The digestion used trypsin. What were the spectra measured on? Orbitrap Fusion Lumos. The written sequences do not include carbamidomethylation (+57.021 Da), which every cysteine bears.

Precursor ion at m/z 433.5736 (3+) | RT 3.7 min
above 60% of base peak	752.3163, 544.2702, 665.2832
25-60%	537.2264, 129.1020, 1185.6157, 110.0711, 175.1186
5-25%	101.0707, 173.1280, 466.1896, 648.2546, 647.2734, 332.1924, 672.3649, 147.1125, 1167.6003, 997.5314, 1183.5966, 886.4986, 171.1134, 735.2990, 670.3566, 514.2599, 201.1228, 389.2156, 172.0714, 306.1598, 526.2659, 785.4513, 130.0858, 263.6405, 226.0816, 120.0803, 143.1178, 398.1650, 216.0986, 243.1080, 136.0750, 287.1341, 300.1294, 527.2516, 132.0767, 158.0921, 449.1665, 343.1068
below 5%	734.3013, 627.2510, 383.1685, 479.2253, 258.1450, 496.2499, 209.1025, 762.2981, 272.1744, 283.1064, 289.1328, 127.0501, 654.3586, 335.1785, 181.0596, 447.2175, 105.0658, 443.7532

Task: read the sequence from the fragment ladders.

Given a precursor m/z of 433.5736 and a charge of 3+, the neutral mass equals 1297.699 Da.

y ladder (C-terminus first), start = water + proton (19.018):
y1 147.1125: +128.0947 = K
y3 332.1924: +185.0799 = a gap that could be A + N, or G + Q
y4 447.2175: +115.0251 = D
y5 544.2702: +97.0527 = P
y6 672.3649: +128.0947 = K
y7 785.4513: +113.0864 = L/I
y8 886.4986: +101.0473 = T
y(n) 1185.6157: +299.1171 = a stretch of undetermined residues
What is left from the last y ion to MH+: 113.09 = L/I

b ladder (N-terminus first), start = proton (1.007):
b2 171.1134: +170.1061 = a gap that could be A + V, or G + L/I
b(n) 514.2599: +343.1465 = a stretch of undetermined residues

Joining the ladders at b 171.1134 and y 1185.6157: 57.02 = G
Joining the ladders at b 171.1134 and y 886.4986: 242.10 = a gap that could be N + Q

Together the steps give LG(242.10 Da)TLKPD(185.0799 Da)K, with each open stretch written as its mass. L = Leu or Ile.

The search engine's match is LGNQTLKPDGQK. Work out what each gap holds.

242.10: NQ, 242.102 by calculation
185.0799: GQ, 185.080 by calculation
Peptide mass: 1297.699 Da (calculated).

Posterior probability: 0.99
Ion assignments: 101.0707 = Imm-Q, 129.1020 = y1-H2O, 130.0858 = y1-NH3, 143.1178 = a2, 147.1125 = y1, 171.1134 = b2, 258.1450 = y2-NH3, 300.1294 = GNQ internal, 332.1924 = y3, 398.1650 = PDGQ internal, 443.7532 = y8^2+, 447.2175 = y4, 496.2499 = b5-H2O, 514.2599 = b5, 526.2659 = y5-H2O, 527.2516 = y5-NH3, 544.2702 = y5, 654.3586 = y6-H2O, 672.3649 = y6, 785.4513 = y7, 886.4986 = y8, 997.5314 = y9-NH3, 1167.6003 = y11-H2O, 1185.6157 = y11